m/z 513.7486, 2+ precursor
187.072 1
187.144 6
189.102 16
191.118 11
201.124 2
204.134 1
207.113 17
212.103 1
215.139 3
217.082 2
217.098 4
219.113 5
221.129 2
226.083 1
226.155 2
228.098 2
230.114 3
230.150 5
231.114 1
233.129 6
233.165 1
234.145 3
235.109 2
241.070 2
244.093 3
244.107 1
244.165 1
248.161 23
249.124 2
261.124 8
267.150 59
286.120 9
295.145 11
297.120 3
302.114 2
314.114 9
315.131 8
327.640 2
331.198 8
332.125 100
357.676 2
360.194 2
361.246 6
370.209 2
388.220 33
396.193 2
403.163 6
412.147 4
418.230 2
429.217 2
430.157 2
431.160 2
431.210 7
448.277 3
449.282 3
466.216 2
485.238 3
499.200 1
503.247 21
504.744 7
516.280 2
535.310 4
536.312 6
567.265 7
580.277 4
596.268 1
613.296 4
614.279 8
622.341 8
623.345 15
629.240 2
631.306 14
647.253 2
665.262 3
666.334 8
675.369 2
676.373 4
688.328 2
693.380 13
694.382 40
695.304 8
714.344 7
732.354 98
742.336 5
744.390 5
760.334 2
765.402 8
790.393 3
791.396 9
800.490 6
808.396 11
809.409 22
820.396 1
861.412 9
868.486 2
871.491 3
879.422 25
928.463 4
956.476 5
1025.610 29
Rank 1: FFTQDGPSK
Assignment confidence: secure, 99%
Modifications: none | Calculated mass: 1025.4818 Da | Precursor error: +0.8 ppm | Share of listed intensity explained: 37% | Protein: Antiviral helicase SKI2 (SKI2, P35207) | Taxon: Saccharomyces cerevisiae
Identified fragments:
732.354  y7+
267.150  a2+
388.220  y4+
879.422  y8+
503.247  y5+
631.306  y6+
295.145  b2+
861.412  y8-H2O+
614.279  y6-NH3+
331.198  y3+
431.210  y8-H2O++
714.344  y7-H2O+
504.744  precursor-H2O++
613.296  y6-H2O+
485.238  y5-H2O+
234.145  y2+
370.209  y4-H2O+
396.193  b3+
357.676  y7-H2O++

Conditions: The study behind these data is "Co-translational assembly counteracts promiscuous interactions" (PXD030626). The sample originates from Saccharomyces cerevisiae. Conditions of this sample: material: affinity pull-down eluate. Proteins were subjected to digestion with trypsin. Spectra were acquired on Orbitrap Fusion Lumos. The software merged each recognised isotope cluster into one peak at charge 1.